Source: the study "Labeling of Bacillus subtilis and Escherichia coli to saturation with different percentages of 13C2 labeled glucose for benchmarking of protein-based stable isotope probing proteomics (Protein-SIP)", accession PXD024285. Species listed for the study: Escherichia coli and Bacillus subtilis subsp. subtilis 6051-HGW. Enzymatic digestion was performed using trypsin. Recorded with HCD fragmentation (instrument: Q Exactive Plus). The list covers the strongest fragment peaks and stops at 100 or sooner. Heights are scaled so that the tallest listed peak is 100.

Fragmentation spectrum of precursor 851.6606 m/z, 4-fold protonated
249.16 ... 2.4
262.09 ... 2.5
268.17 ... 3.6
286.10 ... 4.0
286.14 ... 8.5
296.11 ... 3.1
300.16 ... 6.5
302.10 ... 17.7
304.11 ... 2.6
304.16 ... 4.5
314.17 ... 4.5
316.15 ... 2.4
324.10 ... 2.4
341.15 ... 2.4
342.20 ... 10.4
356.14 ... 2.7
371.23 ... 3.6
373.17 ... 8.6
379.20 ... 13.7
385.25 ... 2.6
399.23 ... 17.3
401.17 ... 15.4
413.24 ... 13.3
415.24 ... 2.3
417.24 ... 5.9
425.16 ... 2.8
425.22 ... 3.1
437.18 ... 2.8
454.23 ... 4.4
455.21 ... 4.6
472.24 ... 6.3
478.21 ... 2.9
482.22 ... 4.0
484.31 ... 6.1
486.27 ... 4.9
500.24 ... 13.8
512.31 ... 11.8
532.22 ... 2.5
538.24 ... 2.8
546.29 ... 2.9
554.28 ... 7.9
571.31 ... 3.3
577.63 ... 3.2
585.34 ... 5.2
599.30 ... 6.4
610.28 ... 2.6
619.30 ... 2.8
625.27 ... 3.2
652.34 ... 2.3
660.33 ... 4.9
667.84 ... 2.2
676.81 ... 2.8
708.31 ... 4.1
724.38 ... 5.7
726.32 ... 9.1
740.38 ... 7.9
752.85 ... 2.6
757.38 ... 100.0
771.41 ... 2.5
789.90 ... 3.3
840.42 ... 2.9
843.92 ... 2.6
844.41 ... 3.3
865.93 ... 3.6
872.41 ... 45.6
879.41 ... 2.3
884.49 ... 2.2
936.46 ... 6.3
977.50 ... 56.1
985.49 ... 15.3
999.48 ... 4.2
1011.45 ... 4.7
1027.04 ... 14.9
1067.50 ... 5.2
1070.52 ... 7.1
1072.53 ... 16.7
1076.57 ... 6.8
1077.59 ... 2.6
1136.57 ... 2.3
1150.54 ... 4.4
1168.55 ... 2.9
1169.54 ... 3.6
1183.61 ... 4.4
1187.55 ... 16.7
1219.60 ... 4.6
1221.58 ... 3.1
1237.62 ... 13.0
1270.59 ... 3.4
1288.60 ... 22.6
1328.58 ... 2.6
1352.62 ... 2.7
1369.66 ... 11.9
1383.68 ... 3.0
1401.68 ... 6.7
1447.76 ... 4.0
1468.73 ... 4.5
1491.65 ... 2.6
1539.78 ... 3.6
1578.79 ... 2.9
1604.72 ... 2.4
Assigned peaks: 304.16 -> y2 +ER, 417.24 -> y3 +L, 546.29 -> y4 +E, 660.33 -> y5 +N, 757.38 -> y6 +P, 379.20 -> y6^2, 872.41 -> y7 +D, 985.49 -> y8 +L, 1072.53 -> y9 +S, 1187.55 -> y10 +D, 1288.60 -> y11 +T, 1401.68 -> y12 +L, 342.20 -> b3 +ILD, 413.24 -> b4 +A, 512.31 -> b5 +V, 1136.57 -> b11, 1237.62 -> b12 +T, 667.84 -> b13^2 +P, 1447.76 -> b14 +L, 724.38 -> b14^2, 1578.79 -> b15 +M, 789.90 -> b15^2, 840.42 -> b16^2 +T, 1169.54 -> y10-H2O, 1270.59 -> y11-H2O, 1383.68 -> y12-H2O, 1219.60 -> b12-H2O, 385.25 -> a4, 484.31 -> a5, 262.09 -> internal-TC[Carbamidomethyl], 268.17 -> internal-AVP, 286.10 -> internal-TDS-H2O, 286.14 -> internal-DAV, 296.11 -> internal-C[Carbamidomethyl]Y-CO, 300.16 -> internal-LDA, 304.11 -> internal-TDS, 316.15 -> internal-DSL, 324.10 -> internal-C[Carbamidomethyl]Y, 341.15 -> internal-PNE, 399.23 -> internal-LDAV, 437.18 -> internal-C[Carbamidomethyl]YL, 454.23 -> internal-PNEL, 478.21 -> internal-PAGHD, 538.24 -> internal-TC[Carbamidomethyl]YL, 625.27 -> internal-PAGHDF
Call: ILDAVPAGHDFTPLMTC[Carbamidomethyl]YLTDSLDPNELER, confident, 99%
Calculated monoisotopic mass: 3402.6112 Da
Precursor mass error: +0.6 ppm
Protein: Dihydroorotase (pyrC, P05020)
Measured neutral mass: 3402.613 Da
Residues whose order the peaks leave open: I1-D3, P6-F11, C17-Y18, E29-R30